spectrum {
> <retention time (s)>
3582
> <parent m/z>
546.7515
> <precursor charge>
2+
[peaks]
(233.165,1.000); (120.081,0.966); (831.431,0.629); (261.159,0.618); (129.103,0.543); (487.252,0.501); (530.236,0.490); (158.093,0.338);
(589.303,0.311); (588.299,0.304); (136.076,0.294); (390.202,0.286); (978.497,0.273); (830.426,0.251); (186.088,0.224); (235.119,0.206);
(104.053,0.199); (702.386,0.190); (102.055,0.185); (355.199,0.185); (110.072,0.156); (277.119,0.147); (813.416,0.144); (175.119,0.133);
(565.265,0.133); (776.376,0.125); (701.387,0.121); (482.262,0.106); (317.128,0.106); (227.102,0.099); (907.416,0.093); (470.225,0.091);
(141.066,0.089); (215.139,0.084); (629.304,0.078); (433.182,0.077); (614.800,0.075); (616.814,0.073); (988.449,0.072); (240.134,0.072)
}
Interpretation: NAMFVPHYN
Confidence: probable, 90%
Chemical formula: C50H69N13O13S | Bond coverage: 5 of 8 | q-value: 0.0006 | Neutral mass: 1091.488 Da | Order not fixed by the main ion series: N1-A2, H7-N9
Assigned peaks: imm(M) 104.053; imm(H) 110.072; imm(F) 120.081; imm(Y) 136.076; a2 158.093; b2 186.088; b3 317.128; y3 433.182; y4 530.236; y5 629.304; y6 776.376; y7 907.416

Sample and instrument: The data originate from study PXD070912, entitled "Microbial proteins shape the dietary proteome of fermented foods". Conditions of this sample: material: tempeh; extract: SDS lysate, S-Trap tryptic peptides. Enzymatic digestion was performed using trypsin. Acquisition details: instrument Orbitrap Exploris 480, fragmentation HCD.